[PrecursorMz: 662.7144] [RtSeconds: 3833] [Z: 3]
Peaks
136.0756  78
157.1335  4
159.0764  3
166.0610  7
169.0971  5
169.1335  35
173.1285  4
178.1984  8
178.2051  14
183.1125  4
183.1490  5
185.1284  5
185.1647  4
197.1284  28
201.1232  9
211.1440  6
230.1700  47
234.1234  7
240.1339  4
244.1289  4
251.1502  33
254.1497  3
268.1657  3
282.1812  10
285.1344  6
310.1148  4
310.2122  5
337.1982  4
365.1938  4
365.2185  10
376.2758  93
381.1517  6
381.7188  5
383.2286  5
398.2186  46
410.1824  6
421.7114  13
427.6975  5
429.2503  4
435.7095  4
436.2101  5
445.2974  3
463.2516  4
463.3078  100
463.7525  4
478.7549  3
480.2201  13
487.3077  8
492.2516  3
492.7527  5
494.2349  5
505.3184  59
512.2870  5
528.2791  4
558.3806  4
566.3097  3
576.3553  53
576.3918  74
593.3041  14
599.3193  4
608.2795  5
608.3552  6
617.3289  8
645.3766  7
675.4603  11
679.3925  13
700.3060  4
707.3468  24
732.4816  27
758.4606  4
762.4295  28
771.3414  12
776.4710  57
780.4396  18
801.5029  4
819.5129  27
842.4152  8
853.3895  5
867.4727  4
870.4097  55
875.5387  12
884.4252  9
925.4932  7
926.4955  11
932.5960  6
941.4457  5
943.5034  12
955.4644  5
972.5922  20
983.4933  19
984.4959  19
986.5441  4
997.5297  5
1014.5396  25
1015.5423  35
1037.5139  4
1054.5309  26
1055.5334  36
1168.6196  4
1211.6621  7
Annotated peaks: 376.2758 is y1 +K(+229.16), 463.3078 is y2 +S, 576.3918 is y3 +L, 675.4603 is y4 +V, 732.4816 is y5 +G, 819.5129 is y6 +S, 932.5960 is y7 +L, 365.1938 is b4, 480.2201 is b5 +D, 593.3041 is b6 +I, 707.3468 is b7 +N, 870.4097 is b8 +Y, 435.7095 is b8++, 983.4933 is b9 +L, 492.2516 is b9++, 1054.5309 is b10 +A, 445.2974 is y2-H2O, 558.3806 is y3-H2O, 801.5029 is y6-H2O, 853.3895 is b8-NH3, 1037.5139 is b10-NH3, 337.1982 is a4, 842.4152 is a8, 157.1335 is int LA-CO, 173.1285 is int LS-CO, 183.1125 is int LS-H2O, 185.1284 is int LA, 201.1232 is int LS, 244.1289 is int SGV, 310.1148 is int GHD, 381.1517 is int AGHD, 136.0756 is immonium Y, 230.1700 is cleaved tag, 436.2101 is b8++ M+1, 984.4959 is b9 M+1
Suggested sequence: VAGHDINYLALSGVLSK(+229.16) (0.99)
Chemical formula: C87[13C]4H149N22[15N]O26
Monoisotopic mass: 1985.1149 Da
Error: +3.3 ppm
Backbone bonds with an ion: 13 of 16
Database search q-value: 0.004
Source protein: Alpha-methylacyl-CoA racemase (Amacr, O09174)
Residues: 118-134
Taxon: Mus musculus

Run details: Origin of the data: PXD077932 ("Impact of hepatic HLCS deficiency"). This one is from Mus musculus. Sample conditions: run type: fraction series; material: liver; genotype: Hlcs floxed; time: 24 h fasted; tmt mix: eGFP-injected control and iCre-injected Hlcs liver knockout; fraction: 7. The enzyme used for digestion was trypsin. Spectra from Orbitrap Fusion Lumos, fragmentation method HCD.